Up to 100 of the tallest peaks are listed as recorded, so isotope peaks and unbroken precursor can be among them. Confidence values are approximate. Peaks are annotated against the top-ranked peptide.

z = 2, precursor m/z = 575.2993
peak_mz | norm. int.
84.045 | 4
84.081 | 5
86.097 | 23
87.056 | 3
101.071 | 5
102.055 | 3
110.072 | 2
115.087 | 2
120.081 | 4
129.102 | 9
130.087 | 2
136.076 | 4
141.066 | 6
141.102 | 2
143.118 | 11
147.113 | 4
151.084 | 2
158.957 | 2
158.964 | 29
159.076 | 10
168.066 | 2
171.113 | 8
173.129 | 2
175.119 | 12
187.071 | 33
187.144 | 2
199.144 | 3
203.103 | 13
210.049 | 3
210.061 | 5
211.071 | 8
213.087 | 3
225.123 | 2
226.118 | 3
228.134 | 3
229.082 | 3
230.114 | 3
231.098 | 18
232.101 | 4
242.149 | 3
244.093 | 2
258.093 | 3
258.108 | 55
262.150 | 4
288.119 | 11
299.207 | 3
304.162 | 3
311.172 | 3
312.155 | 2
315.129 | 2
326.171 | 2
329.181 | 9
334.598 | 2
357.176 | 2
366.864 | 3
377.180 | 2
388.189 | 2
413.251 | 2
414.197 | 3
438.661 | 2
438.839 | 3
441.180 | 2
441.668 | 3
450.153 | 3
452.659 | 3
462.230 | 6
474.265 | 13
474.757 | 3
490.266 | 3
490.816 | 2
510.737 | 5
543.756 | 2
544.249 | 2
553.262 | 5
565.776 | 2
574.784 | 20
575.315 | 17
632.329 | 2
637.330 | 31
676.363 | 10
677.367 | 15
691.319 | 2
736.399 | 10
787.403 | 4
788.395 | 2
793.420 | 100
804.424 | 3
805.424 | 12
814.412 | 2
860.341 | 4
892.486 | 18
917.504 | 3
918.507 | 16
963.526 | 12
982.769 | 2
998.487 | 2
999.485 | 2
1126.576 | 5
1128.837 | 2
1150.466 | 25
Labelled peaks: 84.045 [Imm-E-H2O], 86.097 [Imm-L/I], 102.055 [Imm-E], 136.076 [Imm-Y], 143.118 [int. AV-CO], 159.076 [a2], 171.113 [int. AV], 175.119 [y1], 187.071 [b2], 228.134 [int. AVG], 230.114 [a3], 258.108 [b3], 304.162 [y2], 329.181 [a4], 357.176 [b4], 377.180 [int. GVYG], 414.197 [b5], 474.265 [y4], 637.330 [y5], 736.399 [y6], 793.420 [y7], 892.486 [y8], 963.526 [y9]
Best match: GEAVGVYGIER (secure, 99%)
Elemental formula: C50H80N14O17; Monoisotopic mass: 1148.5826 Da; Mass error: +1.3 ppm; Explained intensity: 49%; Backbone bonds with an ion: 8 of 10; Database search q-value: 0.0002; Protein: Uncharacterized protein (NVIE_004270, A0A060HN22); Organism: Nitrososphaera viennensis; Precursor neutral mass: 1148.584 Da; Residues whose order the peaks leave open: G1-E2, G8-I9

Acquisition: Sample: Nitrososphaera viennensis EN76. Recorded for this sample: strain: EN76; material: membrane fraction; medium: freshwater medium with ammonium chloride and pyruvate; setting: continuous bioreactor culture; extract: n-dodecyl-beta-D-maltoside solubilised membrane proteins, gel bands. Proteins were digested with trypsin. Measurements were performed with Q Exactive HF as the instrument. Fragment m/z values are singly charged equivalents where a charge could be assigned, and as recorded otherwise.